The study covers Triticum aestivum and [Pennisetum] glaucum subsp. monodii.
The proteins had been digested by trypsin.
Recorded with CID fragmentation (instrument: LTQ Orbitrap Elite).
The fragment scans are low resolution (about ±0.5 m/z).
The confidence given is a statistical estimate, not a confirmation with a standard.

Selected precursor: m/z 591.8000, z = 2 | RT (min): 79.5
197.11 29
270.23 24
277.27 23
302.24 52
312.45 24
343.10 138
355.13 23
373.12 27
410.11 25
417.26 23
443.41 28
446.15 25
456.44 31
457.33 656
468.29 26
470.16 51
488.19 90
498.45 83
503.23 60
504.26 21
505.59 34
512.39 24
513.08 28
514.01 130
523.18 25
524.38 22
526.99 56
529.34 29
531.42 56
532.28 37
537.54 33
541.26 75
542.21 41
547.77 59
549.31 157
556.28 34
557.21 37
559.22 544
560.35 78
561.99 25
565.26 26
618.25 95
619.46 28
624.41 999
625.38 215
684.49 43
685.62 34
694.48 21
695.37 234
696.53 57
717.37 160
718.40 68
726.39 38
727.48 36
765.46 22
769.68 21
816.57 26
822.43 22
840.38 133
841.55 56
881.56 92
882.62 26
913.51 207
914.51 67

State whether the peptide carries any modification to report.
No, there is none to report.

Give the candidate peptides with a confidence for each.
DGEWAPALPAR
Certainty: 0.99

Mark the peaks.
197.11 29 unknown
270.23 24 unknown
277.27 23 unknown
302.24 52 b3
312.45 24 unknown
343.10 138 y3
355.13 23 unknown
373.12 27 unknown
410.11 25 unknown
417.26 23 unknown
443.41 28 unknown
446.15 25 unknown
456.44 31 unknown
457.33 656 unknown
468.29 26 unknown
470.16 51 b4-H2O
488.19 90 b4
498.45 83 unknown
503.23 60 unknown
504.26 21 unknown
505.59 34 unknown
512.39 24 unknown
513.08 28 unknown
514.01 130 unknown
523.18 25 unknown
524.38 22 unknown
526.99 56 unknown
529.34 29 unknown
531.42 56 unknown
532.28 37 unknown
537.54 33 unknown
541.26 75 b5-H2O
542.21 41 unknown
547.77 59 unknown
549.31 157 unknown
556.28 34 unknown
557.21 37 unknown
559.22 544 b5
560.35 78 b5 M+1
561.99 25 unknown
565.26 26 unknown
618.25 95 unknown
619.46 28 unknown
624.41 999 y6
625.38 215 y6 M+1
684.49 43 unknown
685.62 34 unknown
694.48 21 unknown
695.37 234 y7
696.53 57 y7 M+1
717.37 160 unknown
718.40 68 unknown
726.39 38 unknown
727.48 36 unknown
765.46 22 unknown
769.68 21 unknown
816.57 26 unknown
822.43 22 b8-H2O
840.38 133 b8
841.55 56 b8 M+1
881.56 92 y8
882.62 26 y8 M+1
913.51 207 unknown
914.51 67 unknown

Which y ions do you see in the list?
y3, y6, y7 and y8.

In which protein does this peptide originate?
P-type Ca(2+) transporter (CFC21_005226, A0A9R1IP72, Triticum aestivum), residues 154 to 164; the same sequence is also encoded elsewhere (other genes: 2).

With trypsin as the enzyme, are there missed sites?
None.

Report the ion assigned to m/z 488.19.
Peak at m/z 488.19, assigned b4: the first 4 residues (DGEW), charge 1+.